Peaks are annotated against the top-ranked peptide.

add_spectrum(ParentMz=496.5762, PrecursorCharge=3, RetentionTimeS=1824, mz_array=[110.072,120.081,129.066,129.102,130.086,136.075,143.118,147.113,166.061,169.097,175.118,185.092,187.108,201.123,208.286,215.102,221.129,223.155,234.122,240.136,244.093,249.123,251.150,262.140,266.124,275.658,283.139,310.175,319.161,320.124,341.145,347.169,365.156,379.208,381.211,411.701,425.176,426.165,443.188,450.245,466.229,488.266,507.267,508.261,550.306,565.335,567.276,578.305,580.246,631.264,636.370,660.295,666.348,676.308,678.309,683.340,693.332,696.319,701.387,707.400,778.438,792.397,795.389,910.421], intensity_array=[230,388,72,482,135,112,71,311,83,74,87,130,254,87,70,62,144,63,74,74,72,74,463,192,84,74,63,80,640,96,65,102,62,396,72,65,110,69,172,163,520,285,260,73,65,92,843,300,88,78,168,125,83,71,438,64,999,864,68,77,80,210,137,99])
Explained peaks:
* 147.113 = y1
* 262.140 = y2
* 319.161 = y3
* 466.229 = y4
* 567.276 = y5
* 696.319 = y6
* 795.389 = y7
* 910.421 = y8
* 251.150 = b2
* 379.208 = b3
* 450.245 = b4
* 507.267 = b5
* 578.305 = b6
* 693.332 = b7
* 347.169 = b7(2+)
* 792.397 = b8
* 129.102 = y1-H2O
* 130.086 = y1-NH3
* 678.309 = y6-H2O
* 676.308 = b7-NH3
* 223.155 = a2
* 550.306 = a6
* 129.066 = AG internal
* 187.108 = DV-CO internal
* 215.102 = DV internal
* 221.129 = TF-CO internal
* 244.093 = GAD internal
* 249.123 = TF internal
* 266.124 = HQ internal
* 320.124 = FGD internal
* 110.072 = imm(H)
* 120.081 = imm(F)
Interpretation: LHQAGADVETFGDK (99%)
Mods: none
Calculated mass: 1486.7052 Da
Precursor mass error: +1.0 ppm
Matched intensity: 76%
Bond coverage: 12 of 13
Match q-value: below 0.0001
From protein: UDP-N-acetylglucosamine 1-carboxyvinyltransferase (murA, A0A9R0P594)
Location: 267-280
Protein's organism: Amycolatopsis mediterranei
Observed mass: 1486.707 Da
Order not fixed by the main ion series: L1-H2

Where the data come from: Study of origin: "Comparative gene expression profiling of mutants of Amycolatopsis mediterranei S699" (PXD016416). Taxon: Amycolatopsis mediterranei S699. Sample conditions: material: cells. Digested with trypsin. The instrument in this experiment was Q Exactive.